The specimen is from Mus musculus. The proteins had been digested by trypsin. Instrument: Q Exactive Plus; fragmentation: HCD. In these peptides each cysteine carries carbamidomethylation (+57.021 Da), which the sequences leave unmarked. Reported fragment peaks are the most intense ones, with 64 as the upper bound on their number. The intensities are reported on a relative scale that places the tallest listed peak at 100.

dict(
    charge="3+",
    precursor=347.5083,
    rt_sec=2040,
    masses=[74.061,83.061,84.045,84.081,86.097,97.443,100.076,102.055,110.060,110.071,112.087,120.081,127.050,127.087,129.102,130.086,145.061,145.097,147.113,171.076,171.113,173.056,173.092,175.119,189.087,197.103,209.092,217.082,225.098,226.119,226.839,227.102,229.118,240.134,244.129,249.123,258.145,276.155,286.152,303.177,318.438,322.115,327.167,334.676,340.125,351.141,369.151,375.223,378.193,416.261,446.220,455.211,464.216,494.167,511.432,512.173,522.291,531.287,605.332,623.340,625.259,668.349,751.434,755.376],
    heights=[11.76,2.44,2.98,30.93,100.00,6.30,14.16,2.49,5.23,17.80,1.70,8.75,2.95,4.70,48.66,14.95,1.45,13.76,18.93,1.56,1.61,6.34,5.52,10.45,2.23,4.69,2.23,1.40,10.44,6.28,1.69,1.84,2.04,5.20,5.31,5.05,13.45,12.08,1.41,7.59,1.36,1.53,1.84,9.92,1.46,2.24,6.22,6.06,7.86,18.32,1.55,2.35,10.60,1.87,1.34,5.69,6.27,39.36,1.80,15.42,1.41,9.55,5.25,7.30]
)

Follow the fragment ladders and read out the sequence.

The precursor at m/z 347.5083 with charge 3+ has a neutral mass of 1039.503 Da.

From the C-terminus, the y series, with water plus one proton (19.018) as its origin:
y1 175.119: +156.101 = R
y2 303.177: +128.058 = Q
y3 416.261: +113.084 = L/I
y4 531.287: +115.026 = D
y5 668.349: +137.062 = H
y6 755.376: +87.027 = S
Interval from the last y ion to the full peptide (MH+): 285.13 = a mass that would fit E + R, or V + W

The b-ion series, read from the N-terminus, with a start of 1.007 (one proton):
b2 171.113: +170.106 = a mass that would fit A + V, or G + L/I
b? 625.259: +454.146 = an unread stretch
Gap between the last b ion and the whole peptide (MH+, less water): 397.24 = an unread stretch

Joining the ladders at b 171.113 and y 755.376: 115.03 = D

Reading, N- to C-terminus: [170.106]DSHDLQR (unresolved stretches are given as masses). L = Leu or Ile.

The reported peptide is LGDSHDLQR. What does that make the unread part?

170.106 Da is LG, whose residues add up to 170.106.
Peptide mass: 1039.505 Da (calculated).

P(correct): 99%
Assignments: y1 175.119, y2 303.177, y3 416.261, y4 531.287, y5 668.349, y5++ 334.676, y6 755.376, y6++ 378.193, y8++ 464.216, b2 171.113, b6 625.259, y2-NH3 286.152, y8-H2O++ 455.211, a3 258.145, GD-CO internal 145.061, GD internal 173.056, SH-CO internal 197.103, SH internal 225.098, DL internal 229.118, DSH-H2O internal 322.115, DSH internal 340.125, immonium Q-NH3 84.045, immonium L/I 86.097, immonium H 110.071, immonium R-NH3 112.087
Probably co-isolated: ATDKTFVEK (3+), giving y1 147.113, b2 173.092, y2 276.155, y3 375.223, y4 522.291, y5 623.340, y6 751.434